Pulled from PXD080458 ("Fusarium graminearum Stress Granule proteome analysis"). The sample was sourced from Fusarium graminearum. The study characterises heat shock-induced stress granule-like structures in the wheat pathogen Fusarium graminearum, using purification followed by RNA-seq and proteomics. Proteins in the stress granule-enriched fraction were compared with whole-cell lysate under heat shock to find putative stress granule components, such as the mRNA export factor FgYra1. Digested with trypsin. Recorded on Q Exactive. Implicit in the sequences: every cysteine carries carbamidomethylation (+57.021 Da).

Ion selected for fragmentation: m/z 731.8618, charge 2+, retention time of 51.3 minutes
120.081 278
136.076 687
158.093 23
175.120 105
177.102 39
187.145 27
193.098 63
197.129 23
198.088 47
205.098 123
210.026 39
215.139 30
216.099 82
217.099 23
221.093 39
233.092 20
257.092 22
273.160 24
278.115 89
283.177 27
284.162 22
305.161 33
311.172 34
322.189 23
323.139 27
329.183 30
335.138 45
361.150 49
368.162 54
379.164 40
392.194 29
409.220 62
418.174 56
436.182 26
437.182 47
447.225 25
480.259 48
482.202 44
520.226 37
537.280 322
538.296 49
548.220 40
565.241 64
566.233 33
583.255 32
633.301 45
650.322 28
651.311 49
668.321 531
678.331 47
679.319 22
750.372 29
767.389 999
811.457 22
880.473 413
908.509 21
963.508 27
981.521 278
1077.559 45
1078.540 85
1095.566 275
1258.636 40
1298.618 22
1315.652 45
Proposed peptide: FGYNTIVMGASFR
Confidence: 0.99
Other candidates: n/a
Precursor error: +1.1 ppm
Matched intensity: 88%
From protein: Transaldolase (FUG_LOCUS55326, A0A4E9E673)
Location: 307-319
Species: Gibberella zeae
Neutral mass: 1461.709 Da
Fragment assignments:
120.081  imm F
136.076  imm Y
158.093  y1-NH3
175.120  y1
177.102  a2
187.145  internal TI-CO
193.098  internal GY-CO
197.129  internal TI-H2O
198.088  internal NT-H2O
205.098  b2
215.139  internal TI
216.099  internal NT
221.093  internal GY
278.115  internal YN
305.161  y2-NH3
311.172  internal NTI-H2O
322.189  y2
329.183  internal NTI
335.138  internal GYN
361.150  internal YNT-H2O
368.162  b3
379.164  internal YNT
392.194  y3-NH3
409.220  y3
436.182  internal GYNT
480.259  y4
482.202  b4
537.280  y5
565.241  b5-H2O
583.255  b5
668.321  y6
678.331  b6-H2O
767.389  y7
880.473  y8
963.508  y9-H2O
981.521  y9
1077.559  y10-H2O
1078.540  y10-NH3
1095.566  y10
1258.636  y11
1298.618  y12-NH3
1315.652  y12